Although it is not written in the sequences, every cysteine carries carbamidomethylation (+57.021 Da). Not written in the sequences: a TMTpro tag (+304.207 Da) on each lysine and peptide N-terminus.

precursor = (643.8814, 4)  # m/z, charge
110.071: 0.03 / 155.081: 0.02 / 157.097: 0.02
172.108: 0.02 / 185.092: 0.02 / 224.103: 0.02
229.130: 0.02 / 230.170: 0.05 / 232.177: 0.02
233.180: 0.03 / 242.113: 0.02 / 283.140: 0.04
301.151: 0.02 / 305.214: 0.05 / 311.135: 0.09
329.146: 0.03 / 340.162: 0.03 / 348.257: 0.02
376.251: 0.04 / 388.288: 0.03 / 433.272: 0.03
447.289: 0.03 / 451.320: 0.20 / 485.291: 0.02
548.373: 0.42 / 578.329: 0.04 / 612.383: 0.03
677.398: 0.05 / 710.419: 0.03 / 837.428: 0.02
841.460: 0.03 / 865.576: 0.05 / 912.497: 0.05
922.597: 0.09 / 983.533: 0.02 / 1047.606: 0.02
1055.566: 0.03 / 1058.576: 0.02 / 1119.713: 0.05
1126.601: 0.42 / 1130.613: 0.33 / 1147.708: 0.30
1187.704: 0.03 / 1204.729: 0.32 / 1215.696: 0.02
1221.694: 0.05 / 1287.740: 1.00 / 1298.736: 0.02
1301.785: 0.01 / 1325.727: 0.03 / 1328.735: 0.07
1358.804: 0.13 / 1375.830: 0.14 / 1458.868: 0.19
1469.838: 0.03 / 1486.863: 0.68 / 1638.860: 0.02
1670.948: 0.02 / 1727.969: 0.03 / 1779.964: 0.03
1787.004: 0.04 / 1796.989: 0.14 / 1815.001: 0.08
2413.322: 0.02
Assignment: QKGPQGPGQPSGSLPPK [99%]
PTMs: only the fixed ones; Formula: C96[13C]21H193N25[15N]6O32; Cleavages seen: 13 of 16; Organism: Rattus norvegicus; Measured neutral mass: 2571.496 Da
Ions assigned:
155.081: internal-GP
157.097: internal-PS-CO
185.092: internal-PS
224.103: internal-PSG-H2O
242.113: internal-PSG
283.140: internal-GPQ
305.214: whole tag
329.146: internal-PSGS
340.162: internal-GPQG
433.272: b1
451.320: y1
548.373: y2
865.576: b2
922.597: b3
1119.713: a5
1147.708: b5
1187.704: b6-NH3
1204.729: b6
1301.785: b7
1358.804: b8
1458.868: a9
1469.838: b9-NH3
1486.863: b9
1670.948: b11
1727.969: b12
1787.004: a13
1796.989: b13-H2O
1815.001: b13

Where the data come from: The specimen is from Rattus norvegicus. The sample: material: hippocampus; time: aged (70 weeks old at start); tmt mix: ethanol gavage and water gavage rats; fraction: 13. Protein cleavage by trypsin. Instrument used: Q Exactive HF.